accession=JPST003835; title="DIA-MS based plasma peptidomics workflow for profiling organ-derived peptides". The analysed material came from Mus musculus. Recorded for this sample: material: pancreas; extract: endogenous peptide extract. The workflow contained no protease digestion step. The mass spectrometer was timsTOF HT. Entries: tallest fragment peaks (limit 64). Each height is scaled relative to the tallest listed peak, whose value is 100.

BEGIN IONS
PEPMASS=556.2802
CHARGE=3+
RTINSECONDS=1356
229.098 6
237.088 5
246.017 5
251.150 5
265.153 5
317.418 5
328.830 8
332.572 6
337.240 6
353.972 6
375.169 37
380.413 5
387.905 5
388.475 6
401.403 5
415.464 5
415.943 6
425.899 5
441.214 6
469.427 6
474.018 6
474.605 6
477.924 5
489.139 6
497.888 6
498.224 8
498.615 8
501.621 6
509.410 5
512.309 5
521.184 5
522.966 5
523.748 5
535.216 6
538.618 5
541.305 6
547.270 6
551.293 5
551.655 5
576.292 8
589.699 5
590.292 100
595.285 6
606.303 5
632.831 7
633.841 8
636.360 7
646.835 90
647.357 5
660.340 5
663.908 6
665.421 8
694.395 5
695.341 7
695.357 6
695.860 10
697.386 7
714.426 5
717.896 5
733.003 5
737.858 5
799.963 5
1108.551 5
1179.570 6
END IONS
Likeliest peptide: LHGEESRADIAIPMQ
Probability correct: 0.99
Calculated mass: 1665.8145 Da
Explained intensity: 47%
Backbone bonds with an ion: 7 of 14
Neutral mass: 1665.819 Da
Order taken from the database: L1-H2, G3-E5, S6-D9, M14-Q15
Annotation:
| m/z | ion |
|---|---|
| 251.15 | b2 |
| 375.17 | y3 |
| 498.22 | b9 2+ |
| 551.29 | y10 2+ |
| 590.29 | b11 2+ |
| 646.84 | b12 2+ |
| 695.36 | b13 2+ |
| 695.86 | b13 2+ M+1 |
| 1108.55 | b10 |
| 1179.57 | b11 |